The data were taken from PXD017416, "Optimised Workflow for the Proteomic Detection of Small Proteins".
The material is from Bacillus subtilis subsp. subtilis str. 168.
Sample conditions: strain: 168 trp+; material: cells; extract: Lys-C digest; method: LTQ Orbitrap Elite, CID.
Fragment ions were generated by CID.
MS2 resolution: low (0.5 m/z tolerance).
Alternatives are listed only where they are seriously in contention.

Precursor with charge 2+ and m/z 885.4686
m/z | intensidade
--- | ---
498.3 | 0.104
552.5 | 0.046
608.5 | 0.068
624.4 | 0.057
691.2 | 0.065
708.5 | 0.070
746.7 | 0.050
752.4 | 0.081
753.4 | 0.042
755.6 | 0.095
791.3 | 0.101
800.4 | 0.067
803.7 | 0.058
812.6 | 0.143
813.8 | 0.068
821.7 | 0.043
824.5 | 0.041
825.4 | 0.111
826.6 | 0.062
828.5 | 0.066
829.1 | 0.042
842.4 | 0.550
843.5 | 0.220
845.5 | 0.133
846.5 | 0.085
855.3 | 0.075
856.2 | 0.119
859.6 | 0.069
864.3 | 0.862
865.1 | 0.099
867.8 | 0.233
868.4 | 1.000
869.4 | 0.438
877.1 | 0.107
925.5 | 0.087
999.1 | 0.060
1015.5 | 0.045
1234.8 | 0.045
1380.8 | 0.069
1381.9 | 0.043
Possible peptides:
1. [Carbamyl]-ARVQPLHSTSLFENK - weak, 55%
Precursor neutral mass: 1768.923 Da
Marked peaks:
- 498.3: b4
- 708.5: b6
- 755.6: b13^2+
- 812.6: b14^2+
- 845.5: b7
- 846.5: b7 13C
- 925.5: y8
- 1015.5: b9-H2O
- 1380.8: b12
- 1381.9: b12 13C